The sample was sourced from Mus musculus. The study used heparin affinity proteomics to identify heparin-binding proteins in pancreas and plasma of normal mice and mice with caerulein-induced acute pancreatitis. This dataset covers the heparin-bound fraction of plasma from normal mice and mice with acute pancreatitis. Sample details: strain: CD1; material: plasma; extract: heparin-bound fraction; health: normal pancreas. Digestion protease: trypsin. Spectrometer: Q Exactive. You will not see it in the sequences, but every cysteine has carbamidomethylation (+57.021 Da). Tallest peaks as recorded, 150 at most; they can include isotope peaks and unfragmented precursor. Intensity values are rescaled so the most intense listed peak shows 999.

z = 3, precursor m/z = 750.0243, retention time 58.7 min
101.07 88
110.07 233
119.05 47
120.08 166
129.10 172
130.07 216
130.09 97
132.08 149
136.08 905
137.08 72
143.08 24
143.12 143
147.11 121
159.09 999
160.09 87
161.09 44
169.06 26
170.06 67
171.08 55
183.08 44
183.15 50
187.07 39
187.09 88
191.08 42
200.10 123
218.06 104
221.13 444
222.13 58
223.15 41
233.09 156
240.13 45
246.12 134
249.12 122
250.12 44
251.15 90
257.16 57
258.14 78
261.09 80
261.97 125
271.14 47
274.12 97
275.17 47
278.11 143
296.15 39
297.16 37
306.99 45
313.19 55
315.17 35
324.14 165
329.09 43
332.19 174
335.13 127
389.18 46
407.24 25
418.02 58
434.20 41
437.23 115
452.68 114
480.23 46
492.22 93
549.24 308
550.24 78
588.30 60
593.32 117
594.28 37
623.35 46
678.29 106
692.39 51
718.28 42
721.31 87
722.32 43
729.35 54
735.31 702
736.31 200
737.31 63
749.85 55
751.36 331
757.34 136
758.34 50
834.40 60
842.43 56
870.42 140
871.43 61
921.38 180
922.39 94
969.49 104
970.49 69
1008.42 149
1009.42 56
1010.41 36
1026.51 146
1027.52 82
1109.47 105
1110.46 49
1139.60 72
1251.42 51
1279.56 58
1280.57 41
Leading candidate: YNGVWHLVGITSWGEGCGQK
Assignment confidence: 99%
Competing matches: none in contention
Formula: C101H146N28O29S
Error: -0.9 ppm
Explained intensity: 70%
Bond coverage: 17 of 19
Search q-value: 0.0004
Protein match: Coagulation factor XI (F11, Q91Y47)
Protein positions: 582-601
Measured neutral mass: 2247.051 Da
Fragment ions: 101.07 = immonium Q | 110.07 = immonium H | 129.10 = y1-H2O+ | 130.09 = y1-NH3+ | 136.08 = immonium Y | 137.08 = immonium Y isotope | 147.11 = y1+ | 159.09 = immonium W | 160.09 = immonium W isotope | 169.06 = internal GE-H2O | 187.07 = internal GE | 218.06 = internal GC | 223.15 = internal HL-CO | 246.12 = internal SW-CO | 250.12 = a2+ | 251.15 = internal HL | 257.16 = y2-H2O+ | 258.14 = y2-NH3+ | 261.09 = b2-NH3+ | 271.14 = internal NGV | 274.12 = internal SW | 275.17 = y2+ | 278.11 = b2+ | 296.15 = internal WH-CO | 315.17 = y3-NH3+ | 324.14 = internal WH | 332.19 = y3+ | 335.13 = b3+ | 407.24 = internal HLVG | 434.20 = b4+ | 437.23 = internal WHL | 452.68 = y8-NH3++ | 480.23 = internal GVWH | 492.22 = y4+ | 549.24 = y5+ | 550.24 = y5+ isotope | 678.29 = y6+ | 718.28 = y7-NH3+ | 729.35 = a6+ | 735.31 = y7+ | 736.31 = y7+ isotope | 737.31 = y7+ 2nd isotope | 757.34 = b6+ | 758.34 = b6+ isotope | 842.43 = a7+ | 870.42 = b7+ | 871.43 = b7+ isotope | 921.38 = y8+ | 922.39 = y8+ isotope | 969.49 = b8+ | 970.49 = b8+ isotope | 1008.42 = y9+ | 1009.42 = y9+ isotope | 1026.51 = b9+ | 1027.52 = b9+ isotope | 1109.47 = y10+ | 1110.46 = y10+ isotope | 1139.60 = b10+ | 1279.56 = y12+ | 1280.57 = y12+ isotope